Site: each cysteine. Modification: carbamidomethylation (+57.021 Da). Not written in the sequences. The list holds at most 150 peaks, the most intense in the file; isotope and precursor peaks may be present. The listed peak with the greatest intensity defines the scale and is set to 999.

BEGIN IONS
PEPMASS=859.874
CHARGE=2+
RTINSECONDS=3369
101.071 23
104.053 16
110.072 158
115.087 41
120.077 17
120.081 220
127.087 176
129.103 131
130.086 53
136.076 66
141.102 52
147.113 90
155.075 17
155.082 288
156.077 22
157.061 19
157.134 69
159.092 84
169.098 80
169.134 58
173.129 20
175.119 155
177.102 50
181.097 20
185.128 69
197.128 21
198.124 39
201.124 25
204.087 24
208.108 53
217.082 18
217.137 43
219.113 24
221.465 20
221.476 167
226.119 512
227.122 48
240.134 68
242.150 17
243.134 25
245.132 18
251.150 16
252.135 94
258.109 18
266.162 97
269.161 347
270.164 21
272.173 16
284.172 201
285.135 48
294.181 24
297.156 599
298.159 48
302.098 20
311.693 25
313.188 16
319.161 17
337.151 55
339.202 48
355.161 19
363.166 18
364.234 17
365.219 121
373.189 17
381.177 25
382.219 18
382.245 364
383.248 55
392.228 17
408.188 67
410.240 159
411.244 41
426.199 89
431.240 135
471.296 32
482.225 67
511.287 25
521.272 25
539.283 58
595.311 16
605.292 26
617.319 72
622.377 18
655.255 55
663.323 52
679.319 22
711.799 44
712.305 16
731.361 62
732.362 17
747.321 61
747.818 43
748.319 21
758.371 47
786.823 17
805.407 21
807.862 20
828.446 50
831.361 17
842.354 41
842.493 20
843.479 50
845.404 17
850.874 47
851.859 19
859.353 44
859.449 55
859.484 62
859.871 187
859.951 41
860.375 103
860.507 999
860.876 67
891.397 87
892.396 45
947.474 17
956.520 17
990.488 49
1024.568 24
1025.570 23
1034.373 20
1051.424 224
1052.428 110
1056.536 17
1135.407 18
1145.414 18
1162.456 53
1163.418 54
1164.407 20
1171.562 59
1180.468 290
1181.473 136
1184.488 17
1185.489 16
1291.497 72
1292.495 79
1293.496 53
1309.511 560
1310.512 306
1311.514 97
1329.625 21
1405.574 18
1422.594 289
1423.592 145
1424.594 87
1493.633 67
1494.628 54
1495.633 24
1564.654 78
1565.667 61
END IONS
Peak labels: 110.072 Imm-H, 120.081 Imm-F, 127.087 a2, 129.103 y1-H2O, 130.086 y1-NH3, 141.102 int PA-CO, 147.113 y1, 155.082 b2, 157.134 int AI-CO, 159.092 Imm-W, 169.098 int PA, 185.128 int AI, 198.124 a3, 208.108 b3-H2O, 226.119 b3, 227.122 b3 isotope, 240.134 int PAA, 243.134 int IE, 266.162 y2-H2O, 269.161 a4, 270.164 a4 isotope, 284.172 y2, 285.135 int FH, 297.156 b4, 298.159 b4 isotope, 382.245 a5, 383.248 a5 isotope, 392.228 b5-H2O, 410.240 b5, 411.244 b5 isotope, 431.240 y3, 511.287 a6, 521.272 b6-H2O, 539.283 b6, 617.319 y4, 655.255 y9^2, 711.799 y10^2, 712.305 y10^2 isotope, 731.361 y5, 732.362 y5 isotope, 747.321 y11^2, 747.818 y11^2 isotope, 748.319 y11^2 2nd isotope, 786.823 b13^2, 831.361 y13^2, 850.874 parent-H2O^2, 859.871 parent^2, 860.375 parent^2 isotope, 860.876 parent^2 2nd isotope, 891.397 y6, 892.396 y6 isotope, 1051.424 y7, 1052.428 y7 isotope, 1162.456 y8-H2O, 1180.468 y8, 1181.473 y8 isotope, 1291.497 y9-H2O, 1292.495 y9-NH3, 1293.496 y9-NH3 isotope, 1309.511 y9, 1310.512 y9 isotope, 1311.514 y9 2nd isotope, 1405.574 y10-NH3, 1422.594 y10, 1423.592 y10 isotope, 1424.594 y10 2nd isotope, 1493.633 y11, 1494.628 y11 isotope, 1495.633 y11 2nd isotope
Sequence: GPAAIEECCNWFHK [almost certain, 99%]
Mods: only the fixed ones; Matched intensity: 68%; Backbone bonds with an ion: 13 of 13; Precursor neutral mass: 1717.733 Da; Order not fixed by the main ion series: none

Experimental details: Sample from Homo sapiens. Experimental condition: material: kidney tissue; method: LC-MS/MS, Q Exactive HF. Proteolytic enzyme: trypsin. Which fragmentation method? HCD.